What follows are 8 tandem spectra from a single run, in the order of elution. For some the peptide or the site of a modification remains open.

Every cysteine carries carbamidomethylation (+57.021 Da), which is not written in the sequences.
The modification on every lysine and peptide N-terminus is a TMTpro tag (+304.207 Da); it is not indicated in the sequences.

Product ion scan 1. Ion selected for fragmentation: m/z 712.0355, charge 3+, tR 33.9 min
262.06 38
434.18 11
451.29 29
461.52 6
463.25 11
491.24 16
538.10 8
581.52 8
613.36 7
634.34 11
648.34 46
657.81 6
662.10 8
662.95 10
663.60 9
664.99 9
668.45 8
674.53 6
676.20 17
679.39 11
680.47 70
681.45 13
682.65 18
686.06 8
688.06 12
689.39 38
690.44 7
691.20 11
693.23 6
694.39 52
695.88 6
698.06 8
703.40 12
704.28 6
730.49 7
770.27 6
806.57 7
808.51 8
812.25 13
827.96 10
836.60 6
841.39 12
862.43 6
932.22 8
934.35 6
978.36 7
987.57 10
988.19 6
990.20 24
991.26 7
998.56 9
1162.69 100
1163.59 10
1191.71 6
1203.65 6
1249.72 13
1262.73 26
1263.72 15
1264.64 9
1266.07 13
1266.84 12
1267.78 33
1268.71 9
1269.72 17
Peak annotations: none
Call: unassigned

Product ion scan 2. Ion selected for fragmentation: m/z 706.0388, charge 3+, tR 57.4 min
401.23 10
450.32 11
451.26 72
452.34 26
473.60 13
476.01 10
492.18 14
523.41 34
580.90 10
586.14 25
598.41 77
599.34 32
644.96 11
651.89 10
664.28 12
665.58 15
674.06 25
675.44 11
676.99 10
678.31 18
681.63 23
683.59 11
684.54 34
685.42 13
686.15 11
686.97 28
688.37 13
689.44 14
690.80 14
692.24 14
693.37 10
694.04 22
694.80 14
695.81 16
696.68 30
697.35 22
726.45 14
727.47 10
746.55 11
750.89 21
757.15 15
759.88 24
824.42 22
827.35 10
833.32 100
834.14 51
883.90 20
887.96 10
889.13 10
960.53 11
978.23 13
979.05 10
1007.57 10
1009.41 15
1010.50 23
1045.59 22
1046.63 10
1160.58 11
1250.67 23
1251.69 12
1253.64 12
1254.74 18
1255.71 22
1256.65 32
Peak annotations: 451.26 -> y1+ +K | 598.41 -> y2+ +F | 726.45 -> y3+ +Q | 827.35 -> y4+ +T | 586.14 -> y7++ +VDE | 664.28 -> b3+ +TEQ(deam) | 1045.59 -> b7+ | 523.41 -> b7++ | 1160.58 -> b8+ +D | 580.90 -> b8++ | 695.81 -> b10++ +ET | 759.88 -> b11++ +Q | 833.32 -> b12++ +F | 452.34 -> y1+ M+1 | 599.34 -> y2+ M+1 | 1046.63 -> b7+ M+1
Call: TEQ(deam)GPQVDETQFK, probability 65% or TEQGPQ(deam)VDETQFK, probability 30%

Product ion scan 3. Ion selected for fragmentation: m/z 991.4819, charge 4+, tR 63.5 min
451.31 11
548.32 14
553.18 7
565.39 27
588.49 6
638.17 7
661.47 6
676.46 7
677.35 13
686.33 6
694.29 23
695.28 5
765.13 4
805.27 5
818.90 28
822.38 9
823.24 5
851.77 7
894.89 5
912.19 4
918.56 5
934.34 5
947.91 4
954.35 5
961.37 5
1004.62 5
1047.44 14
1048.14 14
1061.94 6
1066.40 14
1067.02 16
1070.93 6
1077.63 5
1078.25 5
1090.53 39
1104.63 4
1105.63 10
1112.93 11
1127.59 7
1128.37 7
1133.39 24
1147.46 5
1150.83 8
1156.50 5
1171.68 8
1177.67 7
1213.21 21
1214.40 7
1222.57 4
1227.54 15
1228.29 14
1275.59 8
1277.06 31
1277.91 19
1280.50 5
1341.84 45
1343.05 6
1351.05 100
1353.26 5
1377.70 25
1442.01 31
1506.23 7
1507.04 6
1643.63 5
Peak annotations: 451.31 -> y1+ +K | 565.39 -> y2+ +N | 694.29 -> y3+ +E | 822.38 -> y5+ +GA | 1280.50 -> y9+ | 1105.63 -> b7+ | 1275.59 -> b9+ +AV | 954.35 -> b15++ | 1227.54 -> b17++ +NK | 1277.06 -> b18++ +V | 1341.84 -> b19++ +E | 1442.01 -> b21++ +AE | 1506.23 -> b22++ +E | 548.32 -> y2-NH3+ | 676.46 -> y3-H2O+ | 677.35 -> y3-NH3+ | 1213.21 -> y17-H2O++ | 695.28 -> y3+ M+1 | 823.24 -> y5+ M+1
Call: EEGEQEVAVDEGSDENKVEAEEEGAENK with an M+1 precursor, probability 80% or anything else, probability 20%

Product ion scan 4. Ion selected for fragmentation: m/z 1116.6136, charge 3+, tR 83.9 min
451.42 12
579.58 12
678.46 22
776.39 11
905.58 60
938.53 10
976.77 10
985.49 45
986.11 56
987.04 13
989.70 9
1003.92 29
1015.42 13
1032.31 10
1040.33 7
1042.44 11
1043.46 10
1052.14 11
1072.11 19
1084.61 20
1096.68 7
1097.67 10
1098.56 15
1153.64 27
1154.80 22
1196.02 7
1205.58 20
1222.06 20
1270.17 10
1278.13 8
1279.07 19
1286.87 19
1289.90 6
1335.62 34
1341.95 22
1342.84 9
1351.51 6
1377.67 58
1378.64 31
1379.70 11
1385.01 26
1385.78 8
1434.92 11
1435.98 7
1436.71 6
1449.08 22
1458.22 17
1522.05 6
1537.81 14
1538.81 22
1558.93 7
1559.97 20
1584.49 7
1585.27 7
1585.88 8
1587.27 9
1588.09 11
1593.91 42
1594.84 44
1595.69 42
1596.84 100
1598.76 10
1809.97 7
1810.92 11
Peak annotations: 451.42 -> y1+ +K | 678.46 -> y3+ +VQ | 938.53 -> y5+ +FI | 1096.68 -> y7+ +GT | 1537.81 -> y12+ | 985.49 -> y13++ +K | 1072.11 -> y15++ +GD | 1222.06 -> y17++ +HY | 1458.22 -> y21++ | 776.39 -> b4+ | 1205.58 -> b7+ +EHY | 1377.67 -> b9+ +GD | 1809.97 -> b10+ +K | 1003.92 -> b12++ +PV | 1032.31 -> b13++ +G | 1097.67 -> b14++ +M | 1279.07 -> b18++ | 1335.62 -> b19++ +I | 1385.01 -> b20++ +V | 976.77 -> y13-H2O++ | 1196.02 -> b17-H2O++ | 905.58 -> b5+ or b10++ | 1153.64 -> y8+ or y16++ | 1341.95 -> y19-H2O++ or y10+ | 1449.08 -> b21++ or y21-H2O++ | 1378.64 -> b9+ M+1
Call: QTLEEHYGDKPVGMGGTFIVQK with an M+1 precursor, probability 95%

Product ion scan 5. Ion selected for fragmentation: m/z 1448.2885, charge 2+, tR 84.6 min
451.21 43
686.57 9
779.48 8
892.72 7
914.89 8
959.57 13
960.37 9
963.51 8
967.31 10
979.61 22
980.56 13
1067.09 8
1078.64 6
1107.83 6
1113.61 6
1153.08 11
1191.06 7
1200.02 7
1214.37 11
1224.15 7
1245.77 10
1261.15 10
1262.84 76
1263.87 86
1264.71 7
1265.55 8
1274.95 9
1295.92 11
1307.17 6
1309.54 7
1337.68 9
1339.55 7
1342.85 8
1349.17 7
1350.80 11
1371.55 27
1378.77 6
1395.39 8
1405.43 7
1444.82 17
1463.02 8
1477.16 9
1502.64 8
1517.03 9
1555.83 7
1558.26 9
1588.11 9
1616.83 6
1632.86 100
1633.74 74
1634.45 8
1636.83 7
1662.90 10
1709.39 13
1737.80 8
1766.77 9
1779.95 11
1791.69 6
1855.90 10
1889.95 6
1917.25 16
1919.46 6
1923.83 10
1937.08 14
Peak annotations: 451.21 -> y1+ +K | 779.48 -> y4+ +QTV | 892.72 -> y5+ +L | 979.61 -> y6+ +S | 1078.64 -> y7+ +V | 1262.84 -> y9+ +PS | 1153.08 -> y18++ | 959.57 -> b8+ | 1632.86 -> b13+ | 1245.77 -> y9-NH3+ | 960.37 -> b8+ M+1 | 980.56 -> y6+ M+1 | 1633.74 -> b13+ M+1
Call: AGASIVGVNCHFDPSVSLQTVK with an M+1 precursor, probability 55% or AGASIVGVN(deam)CHFDPSVSLQTVK, probability 35%

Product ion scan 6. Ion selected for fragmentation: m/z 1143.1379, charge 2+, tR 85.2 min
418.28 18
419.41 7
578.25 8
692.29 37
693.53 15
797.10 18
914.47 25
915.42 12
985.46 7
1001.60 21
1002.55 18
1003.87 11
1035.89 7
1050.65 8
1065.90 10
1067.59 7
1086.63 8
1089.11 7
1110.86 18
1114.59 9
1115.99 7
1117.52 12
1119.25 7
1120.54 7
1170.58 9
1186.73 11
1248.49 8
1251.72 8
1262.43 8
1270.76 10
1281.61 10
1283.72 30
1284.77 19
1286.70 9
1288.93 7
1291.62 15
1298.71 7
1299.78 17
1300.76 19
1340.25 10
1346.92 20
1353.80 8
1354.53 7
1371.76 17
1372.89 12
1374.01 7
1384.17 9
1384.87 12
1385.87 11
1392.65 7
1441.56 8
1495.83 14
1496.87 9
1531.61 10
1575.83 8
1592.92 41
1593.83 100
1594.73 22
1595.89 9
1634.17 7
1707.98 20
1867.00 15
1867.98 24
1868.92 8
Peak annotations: 914.47 -> y8+ | 1001.60 -> y9+ +S | 1114.59 -> y10+ +I | 1299.78 -> y12+ +NA | 1495.83 -> y14+ +PV | 1592.92 -> y15+ +P | 797.10 -> y15++ | 1867.00 -> y17+ +CN | 418.28 -> b1+ +L | 578.25 -> b2+ +C | 692.29 -> b3+ +N | 985.46 -> b6+ +PPV | 1170.58 -> b8+ +NA | 1283.72 -> b9+ +I | 1575.83 -> y15-NH3+ | 1353.80 -> b10-NH3+ | 419.41 -> b1+ M+1 | 915.42 -> y8+ M+1 | 1284.77 -> b9+ M+1 | 1496.87 -> y14+ M+1
Call: LCNPPVNAISPTVITEVR with an M+1 precursor, probability 90%

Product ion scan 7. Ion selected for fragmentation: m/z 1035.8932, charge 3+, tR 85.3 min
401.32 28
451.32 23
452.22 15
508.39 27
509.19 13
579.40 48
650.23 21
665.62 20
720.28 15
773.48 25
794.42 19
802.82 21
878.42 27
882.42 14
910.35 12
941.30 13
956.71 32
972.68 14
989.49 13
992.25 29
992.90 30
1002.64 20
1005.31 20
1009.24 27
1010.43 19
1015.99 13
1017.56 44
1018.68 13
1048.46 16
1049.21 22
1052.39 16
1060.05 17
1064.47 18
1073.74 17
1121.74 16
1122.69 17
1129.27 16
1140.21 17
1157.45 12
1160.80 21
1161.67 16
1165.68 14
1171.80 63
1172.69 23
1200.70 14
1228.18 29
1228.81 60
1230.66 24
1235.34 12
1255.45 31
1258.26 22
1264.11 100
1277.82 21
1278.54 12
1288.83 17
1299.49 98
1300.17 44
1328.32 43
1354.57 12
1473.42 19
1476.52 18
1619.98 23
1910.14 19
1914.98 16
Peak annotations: 451.32 -> y1+ +K | 508.39 -> y2+ +G | 579.40 -> y3+ +A | 650.23 -> y4+ +A | 878.42 -> y6+ +DL | 1122.69 -> y8+ +IM | 1354.57 -> b9+ | 956.71 -> b14++ | 992.25 -> b15++ +A | 1048.46 -> b16++ +I | 1171.80 -> b18++ +MD | 1228.18 -> b19++ +L | 1264.11 -> b20++ +A | 1299.49 -> b21++ +A | 794.42 -> b4-NH3+ | 1121.74 -> b7-H2O+
Call: QHLQIQSSQSNLNEAIMDLAAGK with an M+1 precursor, probability 90%

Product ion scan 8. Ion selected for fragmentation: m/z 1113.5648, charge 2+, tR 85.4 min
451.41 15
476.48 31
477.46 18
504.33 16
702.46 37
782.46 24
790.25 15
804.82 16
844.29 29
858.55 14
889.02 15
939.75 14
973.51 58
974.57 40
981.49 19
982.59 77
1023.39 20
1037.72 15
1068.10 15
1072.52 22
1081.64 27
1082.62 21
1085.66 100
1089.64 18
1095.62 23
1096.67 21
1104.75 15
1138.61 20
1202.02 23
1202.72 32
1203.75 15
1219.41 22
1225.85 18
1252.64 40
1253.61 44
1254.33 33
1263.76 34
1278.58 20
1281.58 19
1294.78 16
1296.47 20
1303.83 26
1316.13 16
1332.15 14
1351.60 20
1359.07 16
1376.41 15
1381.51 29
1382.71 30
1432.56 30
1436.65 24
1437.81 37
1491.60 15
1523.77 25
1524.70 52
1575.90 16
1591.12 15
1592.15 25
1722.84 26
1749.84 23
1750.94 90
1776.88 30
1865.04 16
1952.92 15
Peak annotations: 504.33 -> y4+ | 973.51 -> y8+ | 1202.72 -> y10+ +ND | 1436.65 -> y12+ +SF | 1523.77 -> y13+ +S | 1749.84 -> y15+ +PE | 476.48 -> b2+ +GN | 702.46 -> b4+ +PE | 1023.39 -> b7+ +SSF | 1252.64 -> b9+ +ND | 1381.51 -> b10+ +E | 858.55 -> b6-H2O+ | 974.57 -> y8+ M+1 | 1203.75 -> y10+ M+1
Call: GNPESSFNDENLLMVVR with an M+1 precursor, probability 75% or GNPESSFN(deam)DENLLMVVR, probability 5% or anything else, probability 20%

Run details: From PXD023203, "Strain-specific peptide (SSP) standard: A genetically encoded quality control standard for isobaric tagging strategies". The sample was taken from Mus musculus. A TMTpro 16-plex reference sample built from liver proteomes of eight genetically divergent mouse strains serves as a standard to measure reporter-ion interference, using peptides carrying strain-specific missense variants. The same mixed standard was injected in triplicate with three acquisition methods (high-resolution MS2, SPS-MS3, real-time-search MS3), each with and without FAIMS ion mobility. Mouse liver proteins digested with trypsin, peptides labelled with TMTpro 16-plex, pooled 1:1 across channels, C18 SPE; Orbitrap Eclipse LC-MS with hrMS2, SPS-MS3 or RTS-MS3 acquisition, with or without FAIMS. Experimental condition: material: liver; mixed channels: liver from 8 mouse strains (129S1/SvImJ, A/J, C57BL/6J, CAST/EiJ, NOD/ShiLtJ, NZO/HlLtJ, PWK/PhJ, WSB/EiJ). Proteins were cut into peptides with trypsin. Instrument and fragmentation method: Orbitrap Eclipse, CID. Expect fragment mass errors of up to 0.5 m/z.